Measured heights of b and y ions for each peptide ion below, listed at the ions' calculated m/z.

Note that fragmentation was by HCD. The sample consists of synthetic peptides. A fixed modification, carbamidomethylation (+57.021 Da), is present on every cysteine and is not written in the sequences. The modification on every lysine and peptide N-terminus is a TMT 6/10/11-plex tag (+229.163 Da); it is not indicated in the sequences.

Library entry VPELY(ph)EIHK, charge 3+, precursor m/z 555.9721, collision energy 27
#1 m/z: 257.171 Int.: 100 [y2^2+]
#2 m/z: 313.713 Int.: 33 [y3^2+]
#3 m/z: 329.239 Int.: 51 [b1]
#4 m/z: 376.276 Int.: 66 [y1]
#5 m/z: 378.234 Int.: 6 [y4^2+]
#6 m/z: 499.749 Int.: 12 [y5^2+]
#7 m/z: 513.335 Int.: 84 [y2]
#8 m/z: 555.334 Int.: 24 [b3]
#9 m/z: 626.419 Int.: 10 [y3]
#10 m/z: 645.820 Int.: 16 [b8^2+]
#11 m/z: 668.418 Int.: 24 [b4]
#12 m/z: 669.339 Int.: 41 [y8^2+]
#13 m/z: 911.448 Int.: 10 [b5]
#14 m/z: 1040.490 Int.: 25 [b6]
#15 m/z: 1153.574 Int.: 19 [b7]

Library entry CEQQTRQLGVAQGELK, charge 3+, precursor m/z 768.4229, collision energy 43
#1 m/z: 376.276 Int.: 100 [y1]
#2 m/z: 390.201 Int.: 48 [b1]
#3 m/z: 487.298 Int.: 4 [y7^2+]
#4 m/z: 489.360 Int.: 51 [y2]
#5 m/z: 515.808 Int.: 2 [y8^2+]
#6 m/z: 516.758 Int.: 23 [b6^2+]
#7 m/z: 519.243 Int.: 49 [b2]
#8 m/z: 580.788 Int.: 8 [b7^2+]
#9 m/z: 618.402 Int.: 11 [y3]
#10 m/z: 637.330 Int.: 6 [b8^2+]
#11 m/z: 647.302 Int.: 45 [b3]
#12 m/z: 665.840 Int.: 26 [b9^2+]
#13 m/z: 675.424 Int.: 49 [y4]
#14 m/z: 714.430 Int.: 3 [y11^2+]
#15 m/z: 715.375 Int.: 10 [b10^2+]
#16 m/z: 750.893 Int.: 8 [b11^2+]
#17 m/z: 775.361 Int.: 40 [b4]
#18 m/z: 803.482 Int.: 12 [y5]
#19 m/z: 814.922 Int.: 7 [b12^2+]
#20 m/z: 843.433 Int.: 9 [b13^2+]
#21 m/z: 874.520 Int.: 22 [y6]
#22 m/z: 876.408 Int.: 17 [b5]
#23 m/z: 907.954 Int.: 10 [b14^2+]
#24 m/z: 973.588 Int.: 4 [y7]
#25 m/z: 1030.609 Int.: 11 [y8]
#26 m/z: 1032.509 Int.: 7 [b6]
#27 m/z: 1330.673 Int.: 3 [b9]

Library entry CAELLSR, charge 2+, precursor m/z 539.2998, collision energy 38
#1 m/z: 175.119 Int.: 92 [y1]
#2 m/z: 262.151 Int.: 11 [y2]
#3 m/z: 375.235 Int.: 7 [y3]
#4 m/z: 390.201 Int.: 25 [b1]
#5 m/z: 461.238 Int.: 20 [b2]
#6 m/z: 488.319 Int.: 40 [y4]
#7 m/z: 590.281 Int.: 100 [b3]
#8 m/z: 617.362 Int.: 8 [y5]
#9 m/z: 688.399 Int.: 21 [y6]
#10 m/z: 703.365 Int.: 88 [b4]
#11 m/z: 816.449 Int.: 34 [b5]
#12 m/z: 903.481 Int.: 19 [b6]

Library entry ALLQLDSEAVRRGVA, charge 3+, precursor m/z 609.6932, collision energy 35
#1 m/z: 301.207 Int.: 8 [b1]
#2 m/z: 329.211 Int.: 2 [y6^2+]
#3 m/z: 364.730 Int.: 18 [y7^2+]
#4 m/z: 402.246 Int.: 5 [y4]
#5 m/z: 414.291 Int.: 19 [b2]
#6 m/z: 472.767 Int.: 100 [y9^2+]
#7 m/z: 527.375 Int.: 21 [b3]
#8 m/z: 530.281 Int.: 2 [y10^2+]
#9 m/z: 558.347 Int.: 1 [y5]
#10 m/z: 650.852 Int.: 3 [y12^2+]
#11 m/z: 655.434 Int.: 28 [b4]
#12 m/z: 707.394 Int.: 5 [y13^2+]
#13 m/z: 713.417 Int.: 2 [b11^2+]
#14 m/z: 763.936 Int.: 7 [y14^2+]
#15 m/z: 768.518 Int.: 5 [b5]
#16 m/z: 791.467 Int.: 2 [b12^2+]
#17 m/z: 883.545 Int.: 28 [b6]
#18 m/z: 944.527 Int.: 4 [y9]
#19 m/z: 1059.554 Int.: 1 [y10]
#20 m/z: 1099.620 Int.: 2 [b8]

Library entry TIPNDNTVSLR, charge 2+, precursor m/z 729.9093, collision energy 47
#1 m/z: 175.119 Int.: 50 [y1]
#2 m/z: 288.203 Int.: 7 [y2]
#3 m/z: 331.218 Int.: 100 [b1]
#4 m/z: 375.235 Int.: 8 [y3]
#5 m/z: 444.302 Int.: 49 [b2]
#6 m/z: 474.303 Int.: 7 [y4]
#7 m/z: 575.351 Int.: 4 [y5]
#8 m/z: 655.398 Int.: 5 [b4]
#9 m/z: 689.394 Int.: 25 [y6]
#10 m/z: 770.425 Int.: 13 [b5]
#11 m/z: 804.421 Int.: 3 [y7]
#12 m/z: 884.468 Int.: 5 [b6]
#13 m/z: 918.464 Int.: 2 [y8]
#14 m/z: 985.515 Int.: 1 [b7]
#15 m/z: 1015.517 Int.: 9 [y9]
#16 m/z: 1128.601 Int.: 1 [y10]

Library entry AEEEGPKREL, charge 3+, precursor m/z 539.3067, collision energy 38
#1 m/z: 132.102 Int.: 3 [y1]
#2 m/z: 301.207 Int.: 10 [b1]
#3 m/z: 417.246 Int.: 3 [y3]
#4 m/z: 430.250 Int.: 26 [b2]
#5 m/z: 436.282 Int.: 5 [y5^2+]
#6 m/z: 464.793 Int.: 100 [y6^2+]
#7 m/z: 529.314 Int.: 41 [y7^2+]
#8 m/z: 559.292 Int.: 53 [b3]
#9 m/z: 593.835 Int.: 21 [y8^2+]
#10 m/z: 600.337 Int.: 16 [b7^2+]
#11 m/z: 658.356 Int.: 10 [y9^2+]
#12 m/z: 688.335 Int.: 47 [b4]
#13 m/z: 745.357 Int.: 14 [b5]

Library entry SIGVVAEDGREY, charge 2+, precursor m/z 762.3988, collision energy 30
#1 m/z: 182.081 Int.: 5 [y1]
#2 m/z: 311.124 Int.: 2 [y2]
#3 m/z: 317.202 Int.: 39 [b1]
#4 m/z: 430.286 Int.: 22 [b2]
#5 m/z: 467.225 Int.: 2 [y3]
#6 m/z: 487.308 Int.: 20 [b3]
#7 m/z: 524.246 Int.: 100 [y4]
#8 m/z: 586.376 Int.: 34 [b4]
#9 m/z: 607.341 Int.: 8 [b10^2+]
#10 m/z: 639.273 Int.: 15 [y5]
#11 m/z: 671.862 Int.: 3 [b11^2+]
#12 m/z: 685.445 Int.: 24 [b5]
#13 m/z: 756.482 Int.: 14 [b6]
#14 m/z: 768.316 Int.: 2 [y6]
#15 m/z: 839.353 Int.: 5 [y7]
#16 m/z: 885.524 Int.: 10 [b7]
#17 m/z: 938.421 Int.: 6 [y8]
#18 m/z: 1000.551 Int.: 21 [b8]
#19 m/z: 1037.490 Int.: 2 [y9]
#20 m/z: 1057.573 Int.: 3 [b9]
#21 m/z: 1094.511 Int.: 7 [y10]
#22 m/z: 1207.595 Int.: 3 [y11]

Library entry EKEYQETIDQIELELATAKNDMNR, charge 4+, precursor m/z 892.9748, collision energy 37
#1 m/z: 175.119 Int.: 22 [y1]
#2 m/z: 358.739 Int.: 4 [b2^2+]
#3 m/z: 359.213 Int.: 7 [b1]
#4 m/z: 420.202 Int.: 44 [y3]
#5 m/z: 423.260 Int.: 22 [b3^2+]
#6 m/z: 504.792 Int.: 19 [b4^2+]
#7 m/z: 539.287 Int.: 4 [y7^2+]
#8 m/z: 568.821 Int.: 37 [b5^2+]
#9 m/z: 589.811 Int.: 11 [y8^2+]
#10 m/z: 625.330 Int.: 15 [y9^2+]
#11 m/z: 633.343 Int.: 63 [b6^2+]
#12 m/z: 649.272 Int.: 7 [y5]
#13 m/z: 681.872 Int.: 22 [y10^2+]
#14 m/z: 683.866 Int.: 70 [b7^2+]
#15 m/z: 740.408 Int.: 30 [b8^2+]
#16 m/z: 746.393 Int.: 26 [y11^2+]
#17 m/z: 797.922 Int.: 100 [b9^2+]
#18 m/z: 802.935 Int.: 26 [y12^2+]
#19 m/z: 845.513 Int.: 4 [b3]
#20 m/z: 861.951 Int.: 85 [b10^2+]
#21 m/z: 867.456 Int.: 41 [y13^2+]
#22 m/z: 918.493 Int.: 30 [b11^2+]
#23 m/z: 923.998 Int.: 19 [y14^2+]
#24 m/z: 983.014 Int.: 41 [b12^2+]
#25 m/z: 988.028 Int.: 26 [y15^2+]
#26 m/z: 1006.530 Int.: 11 [y6]
#27 m/z: 1039.557 Int.: 11 [b13^2+]
#28 m/z: 1045.541 Int.: 37 [y16^2+]
#29 m/z: 1050.566 Int.: 7 [b21^3+]
#30 m/z: 1070.895 Int.: 4 [y23^3+]
#31 m/z: 1077.567 Int.: 11 [y7]
#32 m/z: 1102.083 Int.: 11 [y17^2+]
#33 m/z: 1104.078 Int.: 19 [b14^2+]
#34 m/z: 1132.260 Int.: 15 [b23^3+]
#35 m/z: 1136.635 Int.: 7 [b5]
#36 m/z: 1152.607 Int.: 15 [y18^2+]
#37 m/z: 1160.620 Int.: 7 [b15^2+]
#38 m/z: 1178.615 Int.: 11 [y8]
#39 m/z: 1217.128 Int.: 7 [y19^2+]
#40 m/z: 1249.652 Int.: 15 [y9]
#41 m/z: 1362.736 Int.: 15 [y10]
#42 m/z: 1366.725 Int.: 4 [b7]
#43 m/z: 1594.836 Int.: 7 [b9]

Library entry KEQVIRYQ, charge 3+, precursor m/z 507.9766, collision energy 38
#1 m/z: 147.076 Int.: 34 [y1]
#2 m/z: 294.218 Int.: 14 [b1^2+]
#3 m/z: 310.140 Int.: 25 [y2]
#4 m/z: 358.739 Int.: 42 [b2^2+]
#5 m/z: 422.768 Int.: 74 [b3^2+]
#6 m/z: 466.241 Int.: 10 [y3]
#7 m/z: 472.302 Int.: 100 [b4^2+]
#8 m/z: 528.845 Int.: 67 [b5^2+]
#9 m/z: 579.325 Int.: 16 [y4]
#10 m/z: 606.895 Int.: 4 [b6^2+]
#11 m/z: 678.393 Int.: 14 [y5]
#12 m/z: 688.427 Int.: 6 [b7^2+]
#13 m/z: 806.452 Int.: 16 [y6]
#14 m/z: 935.495 Int.: 17 [y7]

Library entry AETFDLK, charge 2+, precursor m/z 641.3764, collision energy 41
#1 m/z: 301.207 Int.: 33 [b1]
#2 m/z: 376.276 Int.: 45 [y1]
#3 m/z: 430.250 Int.: 50 [b2]
#4 m/z: 489.360 Int.: 93 [y2]
#5 m/z: 531.298 Int.: 26 [b3]
#6 m/z: 604.387 Int.: 24 [y3]
#7 m/z: 678.366 Int.: 11 [b4]
#8 m/z: 751.455 Int.: 18 [y4]
#9 m/z: 793.393 Int.: 100 [b5]
#10 m/z: 852.503 Int.: 19 [y5]
#11 m/z: 906.477 Int.: 12 [b6]
#12 m/z: 981.545 Int.: 14 [y6]